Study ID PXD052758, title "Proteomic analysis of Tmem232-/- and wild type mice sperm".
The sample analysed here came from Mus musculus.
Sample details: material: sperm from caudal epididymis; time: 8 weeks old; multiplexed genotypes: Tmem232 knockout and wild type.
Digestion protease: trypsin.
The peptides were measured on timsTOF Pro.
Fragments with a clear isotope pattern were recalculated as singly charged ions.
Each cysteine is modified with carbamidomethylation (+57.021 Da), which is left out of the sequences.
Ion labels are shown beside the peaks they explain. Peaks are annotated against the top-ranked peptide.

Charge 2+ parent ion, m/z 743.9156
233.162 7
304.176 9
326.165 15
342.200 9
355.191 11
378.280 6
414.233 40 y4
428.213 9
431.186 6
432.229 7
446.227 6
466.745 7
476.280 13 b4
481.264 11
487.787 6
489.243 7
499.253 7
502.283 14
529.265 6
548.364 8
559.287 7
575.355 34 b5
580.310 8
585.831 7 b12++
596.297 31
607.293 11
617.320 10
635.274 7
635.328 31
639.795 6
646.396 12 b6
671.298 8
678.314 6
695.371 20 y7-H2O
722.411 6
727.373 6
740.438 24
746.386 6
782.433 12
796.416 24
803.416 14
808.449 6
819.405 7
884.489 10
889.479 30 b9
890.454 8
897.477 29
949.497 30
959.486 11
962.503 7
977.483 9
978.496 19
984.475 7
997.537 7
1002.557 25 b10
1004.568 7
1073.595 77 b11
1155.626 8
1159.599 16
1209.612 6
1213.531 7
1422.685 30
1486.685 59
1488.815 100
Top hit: KLAYVAAGDLAPINA, 99%
Mods: none
Elemental formula: C68H111N17O20
Error: -1.7 ppm
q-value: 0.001
Protein: Ubiquitin-like modifier-activating enzyme 1 (Uba1, Q02053)
Species: Mus musculus
Precursor neutral mass: 1485.817 Da
Specificity: one end was not made by the enzyme